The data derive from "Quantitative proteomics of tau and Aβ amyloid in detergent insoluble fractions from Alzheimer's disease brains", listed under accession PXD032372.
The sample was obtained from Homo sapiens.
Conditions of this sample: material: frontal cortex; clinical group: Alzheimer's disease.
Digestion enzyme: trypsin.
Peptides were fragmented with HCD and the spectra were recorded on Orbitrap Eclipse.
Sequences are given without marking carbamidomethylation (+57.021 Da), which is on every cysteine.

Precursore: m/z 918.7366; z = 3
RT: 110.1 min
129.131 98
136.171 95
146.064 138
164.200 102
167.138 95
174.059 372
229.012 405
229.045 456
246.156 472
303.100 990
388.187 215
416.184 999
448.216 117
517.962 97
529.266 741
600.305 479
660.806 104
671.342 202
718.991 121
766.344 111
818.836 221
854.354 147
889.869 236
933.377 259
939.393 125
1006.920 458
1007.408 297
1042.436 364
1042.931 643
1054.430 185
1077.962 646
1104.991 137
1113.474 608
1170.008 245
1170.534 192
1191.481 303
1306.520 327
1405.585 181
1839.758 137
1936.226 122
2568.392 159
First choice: (ac)-MELLAAAFSAACAVDHDSSTSESDAR
Chance of being right: 99%
Lower-ranked matches: none
Calculated monoisotopic mass: 2753.1909 Da | Observed mass: 2753.188 Da | Residues whose order the peaks leave open: C12-A13, S18-E22, S23-D24, A25-R26
Fragment ions: b3 at 416.184, b2 at 303.100, b4 at 529.266, y21^2 at 1077.962, y20^2 13C at 1042.931, y22^2 at 1113.474, b5 at 600.305, y2 at 246.156, y19^2 at 1006.920, b1 at 174.059, y20^2 at 1042.436, y12 at 1306.520, y11 at 1191.481, y18^2 at 933.377, y23^2 at 1170.008, y17^2 at 889.869, y15^2 at 818.836, a3 at 388.187, b6 at 671.342, y10 at 1054.430, y13 at 1405.585, y16^2 at 854.354, a1 at 146.064, y9 at 939.393, y4 at 448.216